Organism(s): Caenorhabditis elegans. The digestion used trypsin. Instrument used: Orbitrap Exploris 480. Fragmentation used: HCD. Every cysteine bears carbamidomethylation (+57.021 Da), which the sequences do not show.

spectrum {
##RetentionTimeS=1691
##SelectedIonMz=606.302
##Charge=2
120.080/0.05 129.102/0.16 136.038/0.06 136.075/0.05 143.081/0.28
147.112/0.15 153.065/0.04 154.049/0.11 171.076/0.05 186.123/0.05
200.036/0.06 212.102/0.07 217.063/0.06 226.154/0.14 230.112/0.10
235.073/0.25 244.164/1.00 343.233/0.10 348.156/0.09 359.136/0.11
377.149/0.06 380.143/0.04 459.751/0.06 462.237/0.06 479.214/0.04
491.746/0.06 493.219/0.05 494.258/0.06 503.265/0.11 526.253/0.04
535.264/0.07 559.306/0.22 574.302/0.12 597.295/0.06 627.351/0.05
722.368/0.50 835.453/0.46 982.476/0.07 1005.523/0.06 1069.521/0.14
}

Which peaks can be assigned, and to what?
129.102: y(1)-H2O; 136.075: immonium Y; 143.081: b(2); 147.112: y(1); 212.102: b(3)-H2O; 217.063: int. SM[Oxidation]-H2O; 226.154: y(2)-H2O; 230.112: b(3); 235.073: int. SM[Oxidation]; 244.164: y(2); 343.233: y(3); 348.156: int. SM[Oxidation]L; 359.136: b(4)-H2O; 377.149: b(4); 380.143: int. YSE; 459.751: y(8)-CH4SO++; 479.214: int. YSEV; 491.746: y(8)++; 503.265: y(9)-CH4SO++; 526.253: y(9)-H2O++; 535.264: y(9)++; 559.306: y(5); 574.302: p-CH4SO++; 597.295: p-H2O++; 722.368: y(6); 835.453: y(7); 1005.523: y(9)-CH4SO; 1069.521: y(9)

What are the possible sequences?
AASM[Oxidation]LYSEVPK
Probability correct: 0.99

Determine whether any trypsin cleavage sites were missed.
Missed sites: 0.

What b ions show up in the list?
b2, b3 and b4.